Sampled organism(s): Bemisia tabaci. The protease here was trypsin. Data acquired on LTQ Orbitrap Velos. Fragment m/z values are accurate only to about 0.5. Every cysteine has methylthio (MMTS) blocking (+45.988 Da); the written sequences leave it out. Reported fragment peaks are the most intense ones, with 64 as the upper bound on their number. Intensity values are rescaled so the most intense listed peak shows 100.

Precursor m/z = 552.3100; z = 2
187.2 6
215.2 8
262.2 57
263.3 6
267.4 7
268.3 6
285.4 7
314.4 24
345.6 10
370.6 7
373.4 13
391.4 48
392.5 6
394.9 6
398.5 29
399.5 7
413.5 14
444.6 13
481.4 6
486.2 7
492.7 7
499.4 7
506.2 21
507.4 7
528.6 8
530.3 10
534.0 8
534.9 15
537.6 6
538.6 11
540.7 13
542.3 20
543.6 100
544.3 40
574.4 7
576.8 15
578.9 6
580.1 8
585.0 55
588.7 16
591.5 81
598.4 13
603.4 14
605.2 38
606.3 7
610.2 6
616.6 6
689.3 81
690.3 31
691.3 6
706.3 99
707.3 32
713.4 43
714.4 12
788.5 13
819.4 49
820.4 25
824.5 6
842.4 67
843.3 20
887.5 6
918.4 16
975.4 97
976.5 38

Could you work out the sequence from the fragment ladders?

Given a precursor m/z of 552.3100 and a charge of 2+, the neutral mass equals 1102.605 Da.

y-ion series, C-terminus onward, starting at 19.018 (water plus a proton):
y2 262.2: +243.2 = a gap that could be D + K/Q, or E + N, or G + W, or R + S
y4 506.2: +244.0 = a gap that could be D + E, or F + P, or L/I + M, or M(+15.99) + P
y5 605.2: +99.0 = V
y6 706.3: +101.1 = T
y7 819.4: +113.1 = L/I
y8 918.4: +99.0 = V
y9 975.4: +57.0 = G
Between the last y ion and the whole peptide (MH+): 128.2 = K/Q

From the N-terminus, the b series, with one proton (1.007) as its origin:
b? 499.4: +498.4 = an unresolved gap
b? 598.4: +99.0 = V
b? 713.4: +115.0 = D
b? 842.4: +129.0 = E
From the end of the b ladder to the whole peptide (MH+, less water): 243.2 = a gap that could be D + K/Q, or E + N, or G + W, or R + S

From these steps alone: (K/Q)GVLTVDE[243.2]. Any L could be I.

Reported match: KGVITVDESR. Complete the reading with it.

The gap of 243.2 is SR, calculated 243.133.
Peptide mass: 1102.598 Da (calculated).

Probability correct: 90%
Assigned peaks: y2 262.2; y4 506.2; y5 605.2; y6 706.3; y7 819.4; y8 918.4; y9 975.4; b5 499.4; b6 598.4; b7 713.4; b8 842.4; b5-H2O 481.4; b8-H2O 824.5; precursor-H2O^2 543.6; precursor-NH3^2 544.3; y4 13C 507.4; y5 13C 606.3; y6 13C 707.3; b7 13C 714.4; y7 13C 820.4; b8 13C 843.3; y9 13C 976.5